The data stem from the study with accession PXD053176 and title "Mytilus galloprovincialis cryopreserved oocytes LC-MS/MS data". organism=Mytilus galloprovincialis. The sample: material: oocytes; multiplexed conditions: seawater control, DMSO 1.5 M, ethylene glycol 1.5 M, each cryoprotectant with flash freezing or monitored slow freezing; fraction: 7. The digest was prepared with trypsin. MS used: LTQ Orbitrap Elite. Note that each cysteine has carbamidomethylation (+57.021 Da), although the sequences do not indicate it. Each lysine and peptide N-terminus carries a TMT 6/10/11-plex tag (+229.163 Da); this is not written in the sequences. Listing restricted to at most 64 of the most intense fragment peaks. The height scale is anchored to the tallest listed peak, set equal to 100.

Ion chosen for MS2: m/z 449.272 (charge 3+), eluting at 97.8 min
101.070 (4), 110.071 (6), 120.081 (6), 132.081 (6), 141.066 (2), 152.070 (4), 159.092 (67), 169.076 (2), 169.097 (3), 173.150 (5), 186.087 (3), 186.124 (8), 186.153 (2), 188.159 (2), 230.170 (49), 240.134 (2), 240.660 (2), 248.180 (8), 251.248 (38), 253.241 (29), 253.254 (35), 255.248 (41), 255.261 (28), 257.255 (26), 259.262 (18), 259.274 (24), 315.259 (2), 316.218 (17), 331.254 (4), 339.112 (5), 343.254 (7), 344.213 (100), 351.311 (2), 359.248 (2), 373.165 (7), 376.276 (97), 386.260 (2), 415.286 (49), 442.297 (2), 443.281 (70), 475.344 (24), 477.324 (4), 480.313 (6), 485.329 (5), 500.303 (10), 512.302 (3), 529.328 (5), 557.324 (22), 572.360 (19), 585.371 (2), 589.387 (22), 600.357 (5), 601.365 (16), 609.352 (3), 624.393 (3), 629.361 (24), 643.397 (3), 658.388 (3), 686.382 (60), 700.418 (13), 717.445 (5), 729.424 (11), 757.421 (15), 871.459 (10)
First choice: NVWGANVK - 99%
Modified residues: only the fixed ones | Molecular formula: C56[13C]8H102N14[15N]2O15 | Calculated monoisotopic mass: 1344.7920 Da | Cleavages seen: 7 of 7 | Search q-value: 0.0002 | Measured neutral mass: 1344.794 Da | Order taken from the database: none
Fragment assignments: 159.092 is immonium W | 186.087 is AN internal | 230.170 is intact tag | 316.218 is a1 | 344.213 is b1 | 359.248 is y1-NH3 | 376.276 is y1 | 415.286 is a2 | 443.281 is b2 | 475.344 is y2 | 572.360 is y3-NH3 | 589.387 is y3 | 601.365 is a3 | 629.361 is b3 | 643.397 is y4-NH3 | 658.388 is a4 | 686.382 is b4 | 700.418 is y5-NH3 | 717.445 is y5 | 729.424 is a5 | 757.421 is b5 | 871.459 is b6